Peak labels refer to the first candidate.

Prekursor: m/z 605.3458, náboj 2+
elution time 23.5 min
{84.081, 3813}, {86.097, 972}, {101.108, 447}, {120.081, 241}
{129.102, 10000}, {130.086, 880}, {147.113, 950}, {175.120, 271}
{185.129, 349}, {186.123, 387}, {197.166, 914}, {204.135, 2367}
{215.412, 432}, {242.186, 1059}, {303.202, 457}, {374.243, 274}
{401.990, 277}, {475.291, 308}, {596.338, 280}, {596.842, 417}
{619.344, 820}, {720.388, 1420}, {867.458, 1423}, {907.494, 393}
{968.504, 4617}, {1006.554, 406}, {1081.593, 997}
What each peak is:
* 147.113 = y1 +K
* 204.135 = y2 +G
* 303.202 = y3 +V
* 374.243 = y4 +A
* 475.291 = y5 +T
* 619.344 = y7 +GS
* 720.388 = y8 +T
* 867.458 = y9 +F
* 968.504 = y10 +T
* 1081.593 = y11 +I
* 242.186 = b2 +KI
* 907.494 = b9
* 1006.554 = b10 +V
* 129.102 = y1-H2O
* 130.086 = y1-NH3
* 186.123 = y2-H2O
* 101.108 = a1
* 596.338 = precursor-H2O^2
* 596.842 = precursor-NH3^2
* 84.081 = imm K-NH3
* 86.097 = imm L/I
* 120.081 = imm F
Proposed peptides:
1. KITFTGSTAVGK (secure, 99%)
PTMs: none | Calculated monoisotopic mass: 1208.6765 Da | Mass error: +0.5 ppm | Explained intensity: 94% | Bonds covered: 10 of 11 | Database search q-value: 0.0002

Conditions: The digest was prepared with trypsin. The mass spectrometer was Q Exactive HF.